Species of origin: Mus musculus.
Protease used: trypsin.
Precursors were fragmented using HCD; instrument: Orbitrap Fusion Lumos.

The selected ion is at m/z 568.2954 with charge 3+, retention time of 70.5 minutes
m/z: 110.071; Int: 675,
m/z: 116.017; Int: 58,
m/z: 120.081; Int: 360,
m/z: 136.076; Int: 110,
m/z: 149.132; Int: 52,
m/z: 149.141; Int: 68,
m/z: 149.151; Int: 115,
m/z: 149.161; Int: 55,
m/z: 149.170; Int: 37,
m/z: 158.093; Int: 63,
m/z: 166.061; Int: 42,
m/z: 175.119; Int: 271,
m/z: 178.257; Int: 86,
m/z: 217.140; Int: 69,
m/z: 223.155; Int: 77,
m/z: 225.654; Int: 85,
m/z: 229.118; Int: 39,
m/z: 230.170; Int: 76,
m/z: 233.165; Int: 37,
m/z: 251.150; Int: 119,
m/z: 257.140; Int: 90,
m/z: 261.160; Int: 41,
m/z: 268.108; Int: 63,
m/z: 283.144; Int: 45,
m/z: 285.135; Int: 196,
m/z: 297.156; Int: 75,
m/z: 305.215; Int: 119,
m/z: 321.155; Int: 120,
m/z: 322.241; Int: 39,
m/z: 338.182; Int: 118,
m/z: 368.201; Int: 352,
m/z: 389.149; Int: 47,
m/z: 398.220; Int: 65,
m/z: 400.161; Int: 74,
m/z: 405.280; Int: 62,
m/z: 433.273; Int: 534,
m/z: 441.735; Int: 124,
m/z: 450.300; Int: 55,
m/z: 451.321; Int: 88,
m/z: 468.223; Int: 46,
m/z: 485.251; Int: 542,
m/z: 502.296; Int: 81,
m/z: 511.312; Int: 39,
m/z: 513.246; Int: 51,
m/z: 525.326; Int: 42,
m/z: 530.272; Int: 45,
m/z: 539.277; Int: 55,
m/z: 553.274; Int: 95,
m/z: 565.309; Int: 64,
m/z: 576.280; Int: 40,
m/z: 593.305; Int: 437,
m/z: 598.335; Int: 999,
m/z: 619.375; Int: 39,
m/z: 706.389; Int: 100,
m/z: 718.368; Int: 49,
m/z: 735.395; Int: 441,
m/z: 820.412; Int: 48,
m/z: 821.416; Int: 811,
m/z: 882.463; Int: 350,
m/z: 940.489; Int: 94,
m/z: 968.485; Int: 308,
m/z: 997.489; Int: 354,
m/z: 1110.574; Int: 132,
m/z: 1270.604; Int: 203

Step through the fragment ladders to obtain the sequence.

Precursor neutral mass is 1701.864 Da (m/z 568.2954, charge state 3+).

For the y series, read from the C-terminus and start from water plus a proton (19.018):
y1 175.119: +156.101 = R
y2 338.182: +163.063 = Y
y3 485.251: +147.069 = F
y4 598.335: +113.084 = L/I
y5 735.395: +137.060 = H
y6 882.463: +147.068 = F
y7 997.489: +115.026 = D
y8 1110.574: +113.085 = L/I
y9 1270.604: +160.030 = C(+57.02)
Spacing between the final y ion and MH+: 432.27 = Q with the terminal +304.21

b series from the N-terminal end, starting value H+ (1.007):
b1 433.273: +432.266 = Q with the terminal +304.21
b2 593.305: +160.032 = C(+57.02)
b3 706.389: +113.084 = L/I
b4 821.416: +115.027 = D
b5 968.485: +147.069 = F

This spectrum was matched to [TMTpro]-QC[Carbamidomethyl]LDFHLFYR, which has a computed mass of 1701.862 Da. These steps cannot tell L from I.

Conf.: 99%
Peak labels: 175.119 y1, 338.182 y2, 485.251 y3, 598.335 y4, 735.395 y5, 368.201 y5(2+), 882.463 y6, 441.735 y6(2+), 997.489 y7, 1110.574 y8, 1270.604 y9, 433.273 b1, 593.305 b2, 706.389 b3, 821.416 b4, 968.485 b5, 553.274 b6(2+), 158.093 y1-NH3, 321.155 y2-NH3, 468.223 y3-NH3, 718.368 y5-NH3, 576.280 b2-NH3, 405.280 a1, 565.309 a2, 940.489 a5, 223.155 internal HL-CO, 229.118 internal LD, 233.165 internal LF-CO, 251.150 internal HL, 257.140 internal FH-CO, 261.160 internal LF, 285.135 internal FH, 389.149 internal C[Carbamidomethyl]LD, 398.220 internal FHL, 400.161 internal DFH, 513.246 internal LDFH, 110.071 immonium H, 120.081 immonium F, 136.076 immonium Y, 305.215 tag ion